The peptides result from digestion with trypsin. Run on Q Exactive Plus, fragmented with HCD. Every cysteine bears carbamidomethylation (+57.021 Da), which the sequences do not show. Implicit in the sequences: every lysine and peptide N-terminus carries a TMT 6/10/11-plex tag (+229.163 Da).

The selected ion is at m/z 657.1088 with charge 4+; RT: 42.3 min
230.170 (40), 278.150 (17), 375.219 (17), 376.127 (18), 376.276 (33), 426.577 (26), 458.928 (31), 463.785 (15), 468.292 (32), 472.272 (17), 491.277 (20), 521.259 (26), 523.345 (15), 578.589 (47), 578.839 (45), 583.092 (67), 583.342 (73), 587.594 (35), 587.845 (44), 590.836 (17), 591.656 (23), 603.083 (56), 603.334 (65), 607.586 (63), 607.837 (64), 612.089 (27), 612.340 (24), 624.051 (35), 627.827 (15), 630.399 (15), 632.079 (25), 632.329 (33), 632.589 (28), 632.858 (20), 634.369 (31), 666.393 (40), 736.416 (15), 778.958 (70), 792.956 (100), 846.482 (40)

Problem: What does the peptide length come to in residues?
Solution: It has 21 residues.

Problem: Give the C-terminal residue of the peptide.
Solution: The residue is arginine (R).

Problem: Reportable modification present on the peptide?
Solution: Yes, phosphorylation on T15.

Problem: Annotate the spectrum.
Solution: 468.29 is y4, 666.39 is y6, 521.26 is y9++, 630.40 is b4, 590.84 is b8++, 426.58 is b9+++, 458.93 is b10+++, 736.42 is b11++, 491.28 is b11+++, 792.96 is b12++, 375.22 is y7-H3PO4++, 846.48 is y8-H3PO4, 472.27 is y9-H3PO4++, 376.13 is internal PPT[+79.9663], 230.17 is tag ion

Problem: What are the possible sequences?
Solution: SSILQHERPPPLPPT[+79.9663]PTPVPR (0.98)

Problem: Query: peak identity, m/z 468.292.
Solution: The ion y4 accounts for m/z 468.292: the last 4 residues (PVPR), charge 1+.

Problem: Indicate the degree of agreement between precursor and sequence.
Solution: Using the theoretical m/z of 657.1083, one obtains an error of +0.7 ppm.

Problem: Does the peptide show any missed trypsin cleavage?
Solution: None present.

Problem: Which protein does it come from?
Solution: Isoform 2 of Sorbin and SH3 domain-containing protein 2 (Sorbs2, Q3UTJ2-2), residues 315 to 335; the same sequence is also encoded elsewhere (other genes: 4).